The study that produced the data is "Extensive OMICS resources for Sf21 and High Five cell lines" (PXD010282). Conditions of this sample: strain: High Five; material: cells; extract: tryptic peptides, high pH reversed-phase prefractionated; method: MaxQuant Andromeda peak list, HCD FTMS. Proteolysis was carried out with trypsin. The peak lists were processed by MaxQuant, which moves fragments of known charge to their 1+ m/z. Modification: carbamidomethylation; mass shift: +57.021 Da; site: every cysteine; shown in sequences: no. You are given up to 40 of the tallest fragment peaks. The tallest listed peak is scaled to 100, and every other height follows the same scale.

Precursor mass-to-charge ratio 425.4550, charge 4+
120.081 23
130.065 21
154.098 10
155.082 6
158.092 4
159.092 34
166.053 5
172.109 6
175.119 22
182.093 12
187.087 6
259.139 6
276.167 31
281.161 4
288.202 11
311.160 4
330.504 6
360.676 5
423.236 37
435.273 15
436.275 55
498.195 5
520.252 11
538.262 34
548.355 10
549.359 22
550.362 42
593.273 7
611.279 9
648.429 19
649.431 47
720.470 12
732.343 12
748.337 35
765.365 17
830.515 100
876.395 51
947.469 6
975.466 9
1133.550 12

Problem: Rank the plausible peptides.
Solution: GSHDTIHQVWDFTR (confidence 0.99)

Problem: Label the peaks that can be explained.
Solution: 120.08 imm. F, 158.09 y1-NH3, 159.09 imm. W, 175.12 y1, 259.14 y2-NH3, 276.17 y2, 423.24 y3, 498.20 b5, 520.25 y4-H2O, 538.26 y4, 593.27 b6-H2O, 611.28 b6, 748.34 b7, 876.40 b8, 947.47 a9, 975.47 b9